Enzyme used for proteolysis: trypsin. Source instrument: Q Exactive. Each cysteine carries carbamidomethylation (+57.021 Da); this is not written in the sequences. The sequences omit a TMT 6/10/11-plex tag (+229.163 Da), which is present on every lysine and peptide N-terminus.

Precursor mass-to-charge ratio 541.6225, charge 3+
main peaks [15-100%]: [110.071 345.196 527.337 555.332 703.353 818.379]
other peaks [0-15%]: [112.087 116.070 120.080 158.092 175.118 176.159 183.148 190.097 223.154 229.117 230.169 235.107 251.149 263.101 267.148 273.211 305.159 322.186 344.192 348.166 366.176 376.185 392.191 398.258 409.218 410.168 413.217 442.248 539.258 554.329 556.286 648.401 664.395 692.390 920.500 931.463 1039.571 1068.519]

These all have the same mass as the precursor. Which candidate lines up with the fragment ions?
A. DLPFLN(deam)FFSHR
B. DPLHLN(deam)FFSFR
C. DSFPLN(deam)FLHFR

Best fit: B

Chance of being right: 0.99
Assigned peaks:
| m/z | ion |
|---|---|
| 110.071 | immonium H |
| 112.087 | immonium R-NH3 |
| 120.080 | immonium F |
| 158.092 | y1-NH3 |
| 175.118 | y1 |
| 223.154 | int LH-CO |
| 229.117 | int LN(deam) |
| 230.169 | tag ion |
| 235.107 | int FS |
| 251.149 | int LH |
| 263.101 | int N(deam)F |
| 305.159 | y2-NH3 |
| 322.186 | y2 |
| 345.196 | b1 |
| 366.176 | int HLN(deam) |
| 376.185 | int LN(deam)F |
| 392.191 | y3-NH3 |
| 409.218 | y3 |
| 410.168 | int N(deam)FF |
| 442.248 | b2 |
| 527.337 | a3 |
| 539.258 | y4-NH3 |
| 555.332 | b3 |
| 556.286 | y4 |
| 664.395 | a4 |
| 692.390 | b4 |
| 703.353 | y5 |
| 818.379 | y6 |
| 920.500 | b6 |
| 931.463 | y7 |
| 1068.519 | y8 |